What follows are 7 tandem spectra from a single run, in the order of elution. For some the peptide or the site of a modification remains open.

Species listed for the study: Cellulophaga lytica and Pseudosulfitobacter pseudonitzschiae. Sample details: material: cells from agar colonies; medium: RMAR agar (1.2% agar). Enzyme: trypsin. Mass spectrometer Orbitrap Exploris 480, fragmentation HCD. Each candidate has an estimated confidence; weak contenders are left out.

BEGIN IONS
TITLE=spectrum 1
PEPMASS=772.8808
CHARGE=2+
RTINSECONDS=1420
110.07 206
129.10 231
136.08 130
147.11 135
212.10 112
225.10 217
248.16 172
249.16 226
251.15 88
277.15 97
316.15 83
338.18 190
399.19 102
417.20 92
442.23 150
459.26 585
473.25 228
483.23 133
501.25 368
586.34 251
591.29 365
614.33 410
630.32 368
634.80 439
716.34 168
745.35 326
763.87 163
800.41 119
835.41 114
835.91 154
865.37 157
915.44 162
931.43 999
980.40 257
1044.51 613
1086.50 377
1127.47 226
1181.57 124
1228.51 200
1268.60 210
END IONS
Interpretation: LYSHLWDGNPNTK (0.99)
Precursor error: +3.3 ppm
From protein: Aconitate hydratase A (Celly_0466, F0R9H9)
Protein's organism: Cellulophaga lytica
Neutral mass: 1543.747 Da
Cleavage: one end was not made by the enzyme
Explained peaks: 931.43 is y8, 1044.51 is y9, 459.26 is y4, 634.80 is y11²⁺, 614.33 is b5, 1086.50 is b9, 501.25 is b4, 630.32 is y6, 591.29 is y10²⁺, 745.35 is y7, 586.34 is a5, 129.10 is y1-H2O, 473.25 is a4, 249.16 is a2, 225.10 is SH internal, 1268.60 is y11, 110.07 is immonium H, 338.18 is SHL internal, 248.16 is y2, 716.34 is y12²⁺, 763.87 is precursor-H2O²⁺, 915.44 is b7, 442.23 is y4-NH3, 147.11 is y1, 483.23 is b4-H2O, 136.08 is immonium Y, 1181.57 is y10, 800.41 is b6, 212.10 is NP internal, 277.15 is b2, 251.15 is HL internal

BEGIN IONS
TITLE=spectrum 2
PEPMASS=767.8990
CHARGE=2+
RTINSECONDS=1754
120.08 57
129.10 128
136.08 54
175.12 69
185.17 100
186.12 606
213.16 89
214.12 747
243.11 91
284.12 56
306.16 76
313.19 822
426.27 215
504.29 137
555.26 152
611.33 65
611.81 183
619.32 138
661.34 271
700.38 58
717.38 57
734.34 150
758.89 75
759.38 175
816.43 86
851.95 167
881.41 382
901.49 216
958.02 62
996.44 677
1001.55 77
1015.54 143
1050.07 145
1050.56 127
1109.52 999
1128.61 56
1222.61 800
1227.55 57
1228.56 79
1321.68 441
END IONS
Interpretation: NVVILDFDDNKSR (0.99)
Precursor error: +3.1 ppm
From protein: Small ribosomal subunit protein bS1 (Celly_0178, F0RGI8)
Protein's organism: Cellulophaga lytica
Neutral mass: 1533.783 Da
Cleavage: one end was not made by the enzyme
Explained peaks: 1109.52 is y9, 313.19 is b3, 1222.61 is y10, 214.12 is b2, 996.44 is y8, 186.12 is a2, 1321.68 is y11, 881.41 is y7, 661.34 is y11²⁺, 426.27 is b4, 611.81 is y10²⁺, 759.38 is precursor-NH3²⁺, 555.26 is y9²⁺, 734.34 is y6, 619.32 is y5, 504.29 is y4, 185.17 is VI-CO internal, 213.16 is VI internal, 758.89 is precursor-H2O²⁺, 175.12 is y1, 120.08 is immonium F

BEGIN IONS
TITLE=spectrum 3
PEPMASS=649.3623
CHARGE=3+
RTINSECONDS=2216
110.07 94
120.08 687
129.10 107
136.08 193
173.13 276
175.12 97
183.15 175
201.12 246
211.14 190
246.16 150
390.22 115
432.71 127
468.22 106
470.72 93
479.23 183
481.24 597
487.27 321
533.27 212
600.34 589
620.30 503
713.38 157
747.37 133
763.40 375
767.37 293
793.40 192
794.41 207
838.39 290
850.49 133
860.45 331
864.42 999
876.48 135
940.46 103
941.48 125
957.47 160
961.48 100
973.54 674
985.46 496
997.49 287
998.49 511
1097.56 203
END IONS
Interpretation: IDKNEIFLPLYPEVQK (0.90)
Precursor error: +4.6 ppm
From protein: Amidase (Celly_0477, F0R9J0)
Protein's organism: Cellulophaga lytica
Neutral mass: 1945.065 Da
Cleavage: one end was not made by the enzyme
Explained peaks: 120.08 is immonium F, 973.54 is b8, 600.34 is y5, 763.40 is y6, 860.45 is b7, 487.27 is b8²⁺, 201.12 is a2, 136.08 is immonium Y, 713.38 is b6, 876.48 is y7, 129.10 is y1-H2O

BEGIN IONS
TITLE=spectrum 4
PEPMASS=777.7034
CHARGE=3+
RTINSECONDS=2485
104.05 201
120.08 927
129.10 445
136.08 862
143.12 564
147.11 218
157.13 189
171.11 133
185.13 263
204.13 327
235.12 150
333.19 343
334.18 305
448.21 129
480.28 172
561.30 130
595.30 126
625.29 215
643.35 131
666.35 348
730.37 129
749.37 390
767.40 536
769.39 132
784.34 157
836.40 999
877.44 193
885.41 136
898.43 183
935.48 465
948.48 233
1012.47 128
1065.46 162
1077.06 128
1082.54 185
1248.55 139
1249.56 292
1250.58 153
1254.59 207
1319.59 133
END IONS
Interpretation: IASKNESFAEGDFVSGMLDWK (0.99)
Precursor error: -0.2 ppm
From protein: 2-alkenal reductase (Celly_2842, F0RBK9)
Protein's organism: Cellulophaga lytica
Neutral mass: 2330.088 Da
Cleavage: one end was not made by the enzyme
Explained peaks: 836.40 is y7, 120.08 is immonium F, 935.48 is y8, 129.10 is y1-H2O, 749.37 is y6, 333.19 is y2, 334.18 is FVS internal, 1249.56 is b12, 185.13 is b2, 948.48 is b9, 147.11 is y1, 625.29 is b12²⁺, 1254.59 is y11, 104.05 is immonium M, 877.44 is b8, 157.13 is a2, 1082.54 is y9, 1065.46 is y19-NH3²⁺, 643.35 is b6, 561.30 is y4, 730.37 is b7, 448.21 is y3

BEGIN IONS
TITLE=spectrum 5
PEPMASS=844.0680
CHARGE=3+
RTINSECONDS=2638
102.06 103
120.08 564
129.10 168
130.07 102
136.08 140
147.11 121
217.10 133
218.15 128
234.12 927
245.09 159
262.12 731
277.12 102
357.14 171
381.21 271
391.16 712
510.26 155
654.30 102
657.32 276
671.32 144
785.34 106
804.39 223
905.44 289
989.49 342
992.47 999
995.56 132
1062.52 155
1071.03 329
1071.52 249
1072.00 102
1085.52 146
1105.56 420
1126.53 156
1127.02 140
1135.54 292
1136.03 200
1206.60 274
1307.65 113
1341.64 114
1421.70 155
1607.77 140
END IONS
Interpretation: DWQHAFVASFPGTPLDESYYAK selected as M+1 (0.60) or other (0.40)
Neutral mass: 2529.182 Da (M+1 peak)
Explained peaks: 120.08 is immonium F, 381.21 is y3, 129.10 is y1-H2O, 1085.52 is y9, 136.08 is immonium Y, 218.15 is y2, 147.11 is y1, 785.34 is b6, 102.06 is immonium E

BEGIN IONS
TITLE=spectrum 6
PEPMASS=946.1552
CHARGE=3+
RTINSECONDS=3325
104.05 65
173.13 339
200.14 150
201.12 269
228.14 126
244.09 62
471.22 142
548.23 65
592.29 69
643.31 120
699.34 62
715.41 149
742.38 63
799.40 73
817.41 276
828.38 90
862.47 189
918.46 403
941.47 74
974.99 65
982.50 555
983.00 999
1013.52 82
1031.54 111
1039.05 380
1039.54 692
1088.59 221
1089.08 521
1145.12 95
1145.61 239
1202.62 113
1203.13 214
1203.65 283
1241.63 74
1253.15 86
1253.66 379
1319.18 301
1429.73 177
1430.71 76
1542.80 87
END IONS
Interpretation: TVMTDLVLPSETNPLNNLFGGELLAR with a sodium ion in place of a proton (+21.982 Da); the site is not settled (0.40) or other (0.60)
Neutral mass: 2835.444 Da
Explained peaks: 983.00 is y18²⁺ isotope, 1039.54 is b10-H2O, 982.50 is y18²⁺, 1039.05 is y19²⁺, 173.13 is a2, 1203.65 is y11, 201.12 is b2, 1145.61 is y21²⁺ isotope, 1088.59 is y20²⁺, 1203.13 is y22²⁺ isotope, 862.47 is y8, 200.14 is LN-CO internal, 715.41 is y7, 228.14 is LN internal, 643.31 is b6-H2O, 1202.62 is y22²⁺, 1145.12 is y21²⁺, 1253.15 is y23²⁺, 548.23 is b5, 104.05 is immonium M, 742.38 is b7-H2O, 244.09 is GGE internal

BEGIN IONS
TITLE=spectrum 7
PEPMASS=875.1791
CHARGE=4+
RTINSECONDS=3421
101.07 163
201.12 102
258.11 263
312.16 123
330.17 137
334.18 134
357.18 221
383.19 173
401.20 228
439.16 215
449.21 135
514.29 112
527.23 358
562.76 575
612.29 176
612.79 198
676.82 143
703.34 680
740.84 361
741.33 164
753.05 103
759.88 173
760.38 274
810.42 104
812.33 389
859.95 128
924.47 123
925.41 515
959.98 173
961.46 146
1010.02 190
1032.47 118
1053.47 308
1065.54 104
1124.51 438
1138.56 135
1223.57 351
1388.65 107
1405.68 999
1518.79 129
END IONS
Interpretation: N[Deamidated]GHEPEFIQAVQEVAETVIPYIADHDIYNGK (0.80) or other (0.20)
Neutral mass: 3496.687 Da
Explained peaks: 1405.68 is y12, 703.34 is y12²⁺, 562.76 is b10²⁺, 925.41 is b8, 1124.51 is b10, 812.33 is b7, 740.84 is b13²⁺, 527.23 is b9²⁺, 1223.57 is b11, 1053.47 is b9, 760.38 is y13²⁺ isotope, 258.11 is QE internal, 401.20 is VAET internal, 357.18 is VQE internal, 439.16 is b4, 612.79 is b11²⁺ isotope, 612.29 is b11²⁺, 759.88 is y13²⁺, 959.98 is y17²⁺, 101.07 is immonium Q, 330.17 is ETV internal, 1518.79 is y13, 859.95 is y15²⁺, 924.47 is y16²⁺, 312.16 is ETV-H2O internal, 1032.47 is y9, 1388.65 is y12-NH3, 1065.54 is y19-NH3²⁺, 201.12 is TV internal